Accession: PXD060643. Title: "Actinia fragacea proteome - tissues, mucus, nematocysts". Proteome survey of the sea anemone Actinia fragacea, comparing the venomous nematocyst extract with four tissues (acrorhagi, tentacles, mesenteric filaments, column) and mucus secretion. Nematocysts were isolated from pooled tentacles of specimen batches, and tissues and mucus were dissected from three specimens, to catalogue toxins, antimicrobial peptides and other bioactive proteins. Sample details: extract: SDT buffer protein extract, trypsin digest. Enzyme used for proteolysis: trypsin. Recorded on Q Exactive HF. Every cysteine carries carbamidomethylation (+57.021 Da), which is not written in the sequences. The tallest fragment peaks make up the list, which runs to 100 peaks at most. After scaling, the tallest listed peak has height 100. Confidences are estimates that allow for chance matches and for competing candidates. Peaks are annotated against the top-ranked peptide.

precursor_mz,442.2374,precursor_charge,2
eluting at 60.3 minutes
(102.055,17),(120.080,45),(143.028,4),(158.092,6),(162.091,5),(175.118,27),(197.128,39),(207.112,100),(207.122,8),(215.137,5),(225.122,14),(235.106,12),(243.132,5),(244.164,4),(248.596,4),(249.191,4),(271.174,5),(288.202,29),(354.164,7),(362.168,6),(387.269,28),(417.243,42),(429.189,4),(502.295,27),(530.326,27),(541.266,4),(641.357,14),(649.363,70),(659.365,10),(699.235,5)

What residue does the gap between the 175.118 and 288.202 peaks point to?
Measured gap 113.084 versus residue mass 113.084: a match to leucine or isoleucine (L/I).

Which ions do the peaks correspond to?
175.12 is y1 +R, 288.20 is y2 +L, 387.27 is y3 +V, 502.30 is y4 +D, 649.36 is y5 +F, 235.11 is b2 +SF, 158.09 is y1-NH3, 271.17 is y2-NH3, 207.11 is a2, 362.17 is internal FDV, 120.08 is imm(F)

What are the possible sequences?
SFFDVLR (99%)

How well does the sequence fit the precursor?
From the calculated m/z, 442.2373, an error of +0.3 ppm follows.